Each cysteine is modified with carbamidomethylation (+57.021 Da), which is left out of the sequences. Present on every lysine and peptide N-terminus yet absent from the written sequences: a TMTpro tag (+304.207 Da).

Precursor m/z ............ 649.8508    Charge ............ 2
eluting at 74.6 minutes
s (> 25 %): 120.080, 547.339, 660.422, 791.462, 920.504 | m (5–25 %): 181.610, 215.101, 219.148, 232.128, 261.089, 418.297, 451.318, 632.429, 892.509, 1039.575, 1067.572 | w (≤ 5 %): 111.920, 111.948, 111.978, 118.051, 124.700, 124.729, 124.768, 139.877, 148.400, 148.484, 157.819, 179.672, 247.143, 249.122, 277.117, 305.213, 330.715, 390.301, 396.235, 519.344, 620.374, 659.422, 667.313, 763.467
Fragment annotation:
m/z 232.128: y2 +VN
m/z 418.297: b1 +L
m/z 547.339: b2 +E
m/z 660.422: b3 +I
m/z 791.462: b4 +M
m/z 920.504: b5 +E
m/z 1067.572: b6 +F
m/z 215.101: y2-NH3
m/z 390.301: a1
m/z 519.344: a2
m/z 632.429: a3
m/z 763.467: a4
m/z 892.509: a5
m/z 1039.575: a6
m/z 219.148: int. FV-CO
m/z 247.143: int. FV
m/z 249.122: int. EF-CO
m/z 261.089: int. ME
m/z 277.117: int. EF
m/z 120.080: immonium F
m/z 305.213: tag ion
Proposed sequence: LEIMEFVN (0.99)
Modifications: only the fixed ones; Error: -3.2 ppm; Matched intensity: 87%; Cleavages seen: 6 of 7; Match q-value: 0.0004; Species: Homo sapiens; Precursor neutral mass: 1297.687 Da

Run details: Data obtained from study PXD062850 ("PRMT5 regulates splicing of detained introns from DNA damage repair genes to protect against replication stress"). Taxon: Homo sapiens. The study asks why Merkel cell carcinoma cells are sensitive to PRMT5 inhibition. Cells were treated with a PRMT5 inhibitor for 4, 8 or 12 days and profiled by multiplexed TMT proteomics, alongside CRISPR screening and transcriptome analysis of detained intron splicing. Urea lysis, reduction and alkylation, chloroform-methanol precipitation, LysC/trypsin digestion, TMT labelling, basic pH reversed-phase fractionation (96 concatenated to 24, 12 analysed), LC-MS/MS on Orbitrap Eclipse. Recorded for this sample: material: Merkel cell carcinoma cells. For digestion, trypsin was used. Run on Orbitrap Eclipse, fragmented with HCD.